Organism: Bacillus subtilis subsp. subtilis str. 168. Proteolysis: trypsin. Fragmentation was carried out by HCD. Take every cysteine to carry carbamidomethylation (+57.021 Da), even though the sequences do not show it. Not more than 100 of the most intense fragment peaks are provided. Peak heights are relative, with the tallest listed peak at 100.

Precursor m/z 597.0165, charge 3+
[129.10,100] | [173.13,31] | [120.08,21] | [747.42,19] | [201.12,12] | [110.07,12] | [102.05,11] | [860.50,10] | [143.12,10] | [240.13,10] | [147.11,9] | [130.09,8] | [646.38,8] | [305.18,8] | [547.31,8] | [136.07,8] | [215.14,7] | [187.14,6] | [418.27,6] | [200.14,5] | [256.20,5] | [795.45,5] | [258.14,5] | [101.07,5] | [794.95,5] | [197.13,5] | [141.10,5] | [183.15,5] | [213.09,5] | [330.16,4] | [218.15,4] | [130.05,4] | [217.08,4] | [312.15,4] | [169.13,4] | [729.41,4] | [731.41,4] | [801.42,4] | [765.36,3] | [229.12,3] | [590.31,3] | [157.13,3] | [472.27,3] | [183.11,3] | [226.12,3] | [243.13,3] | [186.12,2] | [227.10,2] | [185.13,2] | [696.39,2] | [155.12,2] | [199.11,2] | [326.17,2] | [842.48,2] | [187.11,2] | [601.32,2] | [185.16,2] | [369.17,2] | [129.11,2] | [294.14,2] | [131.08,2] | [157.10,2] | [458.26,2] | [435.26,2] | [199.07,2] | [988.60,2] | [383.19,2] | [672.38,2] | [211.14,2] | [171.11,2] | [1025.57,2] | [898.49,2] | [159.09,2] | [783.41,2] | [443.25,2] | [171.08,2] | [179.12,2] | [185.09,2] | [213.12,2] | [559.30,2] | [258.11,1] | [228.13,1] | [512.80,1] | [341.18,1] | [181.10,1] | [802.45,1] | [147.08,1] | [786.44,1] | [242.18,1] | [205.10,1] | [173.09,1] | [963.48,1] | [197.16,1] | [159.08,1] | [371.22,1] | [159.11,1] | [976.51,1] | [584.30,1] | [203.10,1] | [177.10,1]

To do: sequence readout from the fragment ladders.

The precursor ion (m/z 597.0165, charge 3+) has a neutral mass of 1788.028 Da.

y-ion series, C-terminus onward, starting at 19.018 (water plus a proton):
y1 147.11: +128.09 = K
y2 218.15: +71.04 = A
y3 305.18: +87.03 = S
y4 418.27: +113.09 = L/I
y5 547.31: +129.04 = E
y6 646.38: +99.07 = V
y7 747.42: +101.04 = T
y8 860.50: +113.08 = L/I
y9 988.60: +128.10 = K
Final y -> MH+: 800.43 = a gap, left open

Start at 1.007 (a proton) and follow the b series from the N-terminus:
b2 201.12: +200.11 = perhaps L/I + S, or T + V (order unknown)
b4 458.26: +257.14 = perhaps E + K, or R + T (order unknown)
b5 559.30: +101.04 = T
b6 672.38: +113.08 = L/I
b7 801.42: +129.04 = E

From these steps alone: [200.11][257.14]TLEKLTVELSAK. Each L may be isoleucine.

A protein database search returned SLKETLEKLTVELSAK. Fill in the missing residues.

200.11 Da is SL, whose residues add up to 200.116.
257.14 Da is KE, whose residues add up to 257.138.
Peptide mass: 1788.024 Da (calculated).

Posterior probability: 0.98
Matched peaks: 102.05 -> E immonium, 129.10 -> y(1)-H2O, 130.09 -> y(1)-NH3, 147.11 -> y(1), 173.13 -> a(2), 183.11 -> b(2)-H2O, 200.14 -> y(2)-H2O, 201.12 -> b(2), 218.15 -> y(2), 305.18 -> y(3), 312.15 -> int(TVE-H2O), 330.16 -> int(TVE), 371.22 -> int(LKE), 418.27 -> y(4), 443.25 -> int(LTVE), 458.26 -> b(4), 472.27 -> int(LKET), 512.80 -> b(9)-H2O++, 547.31 -> y(5), 559.30 -> b(5), 646.38 -> y(6), 672.38 -> b(6), 729.41 -> y(7)-H2O, 747.42 -> y(7), 783.41 -> b(7)-H2O, 786.44 -> b(14)++, 794.95 -> y(14)++, 795.45 -> y(14)++ iso1, 801.42 -> b(7), 842.48 -> y(8)-H2O, 860.50 -> y(8), 988.60 -> y(9), 1025.57 -> b(9)-NH3